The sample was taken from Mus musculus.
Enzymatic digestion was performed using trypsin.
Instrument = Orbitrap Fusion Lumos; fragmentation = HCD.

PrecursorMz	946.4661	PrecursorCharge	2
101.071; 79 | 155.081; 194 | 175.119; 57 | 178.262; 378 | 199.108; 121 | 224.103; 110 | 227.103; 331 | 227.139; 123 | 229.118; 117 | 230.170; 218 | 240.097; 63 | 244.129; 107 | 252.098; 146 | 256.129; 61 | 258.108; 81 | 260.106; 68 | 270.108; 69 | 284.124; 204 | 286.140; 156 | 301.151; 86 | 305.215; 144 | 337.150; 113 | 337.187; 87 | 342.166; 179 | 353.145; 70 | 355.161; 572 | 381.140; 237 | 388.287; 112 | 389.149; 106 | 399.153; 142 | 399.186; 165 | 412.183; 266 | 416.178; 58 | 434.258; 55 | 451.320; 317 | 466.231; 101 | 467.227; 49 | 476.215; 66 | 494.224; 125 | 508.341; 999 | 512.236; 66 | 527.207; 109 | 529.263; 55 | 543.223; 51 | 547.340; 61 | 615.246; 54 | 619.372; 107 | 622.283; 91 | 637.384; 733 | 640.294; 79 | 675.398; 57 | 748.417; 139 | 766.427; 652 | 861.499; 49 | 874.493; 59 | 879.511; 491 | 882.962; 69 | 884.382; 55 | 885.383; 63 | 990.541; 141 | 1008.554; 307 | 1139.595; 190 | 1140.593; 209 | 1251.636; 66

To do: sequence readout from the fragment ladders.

For precursor m/z 946.4661 and charge 2+: neutral mass 1890.918 Da.

y fragments, read from the C-terminus, starting with one water and one proton (19.018):
y1 451.320: +432.302 = K(+304.21)
y2 508.341: +57.021 = G
y3 637.384: +129.043 = E
y4 766.427: +129.043 = E
y5 879.511: +113.084 = L/I
y6 1008.554: +129.043 = E
y7 1139.595: +131.041 = M
Between the last y ion and the whole peptide (MH+): 752.33 = residues not identified by this step

The b series goes from the N-terminus, and its starting value is a proton (1.007):
b? 227.139: +226.132 = residues not identified by this step
b? 342.166: +115.027 = D
b? 399.186: +57.020 = G
b? 884.382: +485.196 = residues not identified by this step

The complement of y 1139.595 lies 354.15 from b 399.186: residues not identified by this step

That gives (226.132 Da)DG(354.15 Da)MELEEGK[TMTpro]; these steps do not settle the rest. Any L could be I.

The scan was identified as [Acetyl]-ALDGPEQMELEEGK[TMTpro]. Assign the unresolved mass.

226.132: [Acetyl]-AL, 226.132 by calculation
354.15: PEQ, 354.154 by calculation
Calculated mass 1890.921 Da; observed 1890.918 Da.

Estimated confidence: secure, 99%
Interpreted peaks: 101.07 (immonium Q), 155.08 (GP internal), 199.11 (PE-CO internal), 227.10 (PE internal), 227.14 (b2), 229.12 (LD internal), 240.10 (EQ-H2O internal), 258.11 (EQ internal), 260.11 (QM internal), 270.11 (DGP internal), 284.12 (GPE internal), 286.14 (LDG internal), 305.22 (intact tag), 337.15 (PEQ-H2O internal), 342.17 (b3), 355.16 (PEQ internal), 389.15 (EQM internal), 399.15 (DGPE internal), 399.19 (b4), 412.18 (GPEQ internal), 451.32 (y1), 508.34 (y2), 615.25 (PEQME internal), 619.37 (y3-H2O), 637.38 (y3), 748.42 (y4-H2O), 766.43 (y4), 861.50 (y5-H2O), 879.51 (y5), 884.38 (b8), 990.54 (y6-H2O), 1008.55 (y6), 1139.60 (y7), 1140.59 (y7+i)